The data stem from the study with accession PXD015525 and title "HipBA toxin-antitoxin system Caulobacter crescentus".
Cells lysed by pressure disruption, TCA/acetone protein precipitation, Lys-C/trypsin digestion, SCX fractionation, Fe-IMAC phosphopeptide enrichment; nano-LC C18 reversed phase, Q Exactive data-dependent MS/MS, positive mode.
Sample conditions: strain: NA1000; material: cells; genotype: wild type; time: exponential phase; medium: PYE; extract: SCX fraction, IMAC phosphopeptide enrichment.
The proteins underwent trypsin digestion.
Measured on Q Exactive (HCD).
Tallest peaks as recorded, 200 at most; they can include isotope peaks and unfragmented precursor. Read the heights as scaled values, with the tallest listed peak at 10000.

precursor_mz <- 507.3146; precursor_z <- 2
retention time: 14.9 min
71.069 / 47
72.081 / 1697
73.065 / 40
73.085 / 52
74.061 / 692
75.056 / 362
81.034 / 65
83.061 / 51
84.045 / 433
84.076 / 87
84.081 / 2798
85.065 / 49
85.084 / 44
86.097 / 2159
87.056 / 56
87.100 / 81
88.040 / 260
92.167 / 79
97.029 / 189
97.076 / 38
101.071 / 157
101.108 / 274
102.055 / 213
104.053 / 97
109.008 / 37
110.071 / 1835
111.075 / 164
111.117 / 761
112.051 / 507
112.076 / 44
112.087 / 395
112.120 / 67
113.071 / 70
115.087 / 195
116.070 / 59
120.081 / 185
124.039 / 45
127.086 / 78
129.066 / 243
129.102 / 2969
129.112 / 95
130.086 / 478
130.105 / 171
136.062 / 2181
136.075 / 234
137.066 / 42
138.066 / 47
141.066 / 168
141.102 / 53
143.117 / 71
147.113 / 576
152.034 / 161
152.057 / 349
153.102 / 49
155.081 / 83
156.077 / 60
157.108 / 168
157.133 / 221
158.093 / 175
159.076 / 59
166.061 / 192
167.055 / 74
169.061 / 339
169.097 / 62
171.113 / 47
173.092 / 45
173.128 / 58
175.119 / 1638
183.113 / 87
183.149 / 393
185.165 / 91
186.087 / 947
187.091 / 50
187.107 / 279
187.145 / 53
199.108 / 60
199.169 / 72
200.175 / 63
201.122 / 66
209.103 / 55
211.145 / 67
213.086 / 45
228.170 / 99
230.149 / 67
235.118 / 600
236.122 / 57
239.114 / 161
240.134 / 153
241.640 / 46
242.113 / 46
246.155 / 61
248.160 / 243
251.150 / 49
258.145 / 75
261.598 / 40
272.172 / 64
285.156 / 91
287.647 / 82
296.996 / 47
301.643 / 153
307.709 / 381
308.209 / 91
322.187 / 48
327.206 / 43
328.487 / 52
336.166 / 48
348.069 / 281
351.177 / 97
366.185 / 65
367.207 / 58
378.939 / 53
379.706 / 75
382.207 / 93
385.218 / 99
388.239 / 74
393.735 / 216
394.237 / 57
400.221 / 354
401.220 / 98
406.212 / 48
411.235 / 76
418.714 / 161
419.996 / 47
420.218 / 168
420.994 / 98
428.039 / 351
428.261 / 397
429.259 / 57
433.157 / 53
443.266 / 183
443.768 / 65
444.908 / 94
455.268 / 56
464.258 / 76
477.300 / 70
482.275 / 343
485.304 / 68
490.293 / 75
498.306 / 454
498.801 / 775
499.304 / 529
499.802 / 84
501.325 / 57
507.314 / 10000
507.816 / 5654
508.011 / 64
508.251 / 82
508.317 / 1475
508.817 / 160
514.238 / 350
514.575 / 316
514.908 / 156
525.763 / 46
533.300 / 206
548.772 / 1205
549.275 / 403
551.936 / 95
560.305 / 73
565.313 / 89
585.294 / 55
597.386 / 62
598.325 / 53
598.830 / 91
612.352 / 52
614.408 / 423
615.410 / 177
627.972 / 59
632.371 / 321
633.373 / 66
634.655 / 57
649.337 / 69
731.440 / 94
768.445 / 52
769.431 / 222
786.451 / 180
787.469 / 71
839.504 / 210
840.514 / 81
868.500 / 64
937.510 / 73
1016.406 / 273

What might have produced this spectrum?
KVGDILGRR
Assignment confidence: highly likely
Runners-up: none

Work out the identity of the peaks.
72.081 (imm V), 73.085 (imm V isotope), 84.081 (imm K-NH3), 85.084 (imm K-NH3 isotope), 86.097 (imm L/I), 87.100 (imm L/I isotope), 88.040 (imm D), 101.108 (a1), 112.087 (imm R-NH3), 129.112 (imm R), 157.108 (y1-H2O), 158.093 (y1-NH3), 175.119 (y1), 200.175 (a2), 211.145 (b2-NH3), 228.170 (b2), 307.709 (y5 2+), 308.209 (y5 2+ isotope), 382.207 (b4-H2O), 385.218 (y7-NH3 2+), 388.239 (y3), 393.735 (y7 2+), 394.237 (y7 2+ isotope), 400.221 (b4), 401.220 (b4 isotope), 443.266 (y8 2+), 443.768 (y8 2+ isotope), 498.306 (precursor-H2O 2+), 498.801 (precursor-NH3 2+), 499.304 (precursor-NH3 2+ isotope), 499.802 (precursor-NH3 2+ 2nd isotope), 501.325 (y4), 507.314 (precursor 2+), 507.816 (precursor 2+ isotope), 508.317 (precursor 2+ 2nd isotope), 508.817 (precursor 2+ 3rd isotope), 597.386 (y5-NH3), 614.408 (y5), 615.410 (y5 isotope), 768.445 (y7-H2O), 769.431 (y7-NH3), 786.451 (y7), 839.504 (b8), 840.514 (b8 isotope), 868.500 (y8-NH3)
Likely co-fragmented peptide: ALHAQGAHVVLSGTR/3 at m/z 506.28, with 322.187 (b3), 420.218 (y4), 533.300 (y5), 632.371 (y6), 649.337 (b7), 731.440 (y7)